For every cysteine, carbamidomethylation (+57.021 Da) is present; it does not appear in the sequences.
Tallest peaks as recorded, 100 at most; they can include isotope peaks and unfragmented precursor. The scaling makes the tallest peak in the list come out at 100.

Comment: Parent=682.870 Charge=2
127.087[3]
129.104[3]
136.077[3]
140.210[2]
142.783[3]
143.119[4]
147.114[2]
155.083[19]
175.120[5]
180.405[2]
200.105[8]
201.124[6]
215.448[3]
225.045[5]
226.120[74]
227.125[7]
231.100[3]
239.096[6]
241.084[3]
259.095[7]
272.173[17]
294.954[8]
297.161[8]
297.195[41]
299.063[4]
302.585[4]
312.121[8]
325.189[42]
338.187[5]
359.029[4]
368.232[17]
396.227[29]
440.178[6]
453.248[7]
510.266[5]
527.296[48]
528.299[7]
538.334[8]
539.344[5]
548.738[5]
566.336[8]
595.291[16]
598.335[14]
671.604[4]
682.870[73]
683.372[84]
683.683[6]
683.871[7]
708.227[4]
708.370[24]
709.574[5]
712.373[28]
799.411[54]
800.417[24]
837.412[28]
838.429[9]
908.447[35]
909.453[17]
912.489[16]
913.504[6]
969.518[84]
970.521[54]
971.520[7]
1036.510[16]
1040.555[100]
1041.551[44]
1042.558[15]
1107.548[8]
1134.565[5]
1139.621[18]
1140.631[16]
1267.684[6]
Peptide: PGAVAGLSNAPGTPR
Match probability: 0.99
Modifications: none
Monoisotopic mass: 1363.7208 Da
Share of listed intensity explained: 77%
Protein match: Single-stranded DNA-binding protein 4 (SSBP4, Q9BWG4)
Protein positions: 343-357
Taxon: Homo sapiens
Order taken from the database: P11-T13
Annotated peaks:
ion	m/z
a2+	127.087
b2+	155.083
y1+	175.120
int(LS)	201.124
b3+	226.120
b3+ iso1	227.125
y2+	272.173
a4+	297.195
b4+	325.189
a5+	368.232
b5+	396.227
b6+	453.248
y5-NH3+	510.266
y5+	527.296
y5+ iso1	528.299
a7+	538.334
b7+	566.336
y6+	598.335
prec++	682.870
prec++ iso1	683.372
prec++ iso2	683.871
y7+	712.373
y8+	799.411
y8+ iso1	800.417
y9+	912.489
y10+	969.518
y10+ iso1	970.521
y10+ iso2	971.520
y11+	1040.555
y11+ iso1	1041.551
y11+ iso2	1042.558
y12+	1139.621
y12+ iso1	1140.631
y14+	1267.684

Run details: This sample is of Homo sapiens origin. Dissociation method: HCD.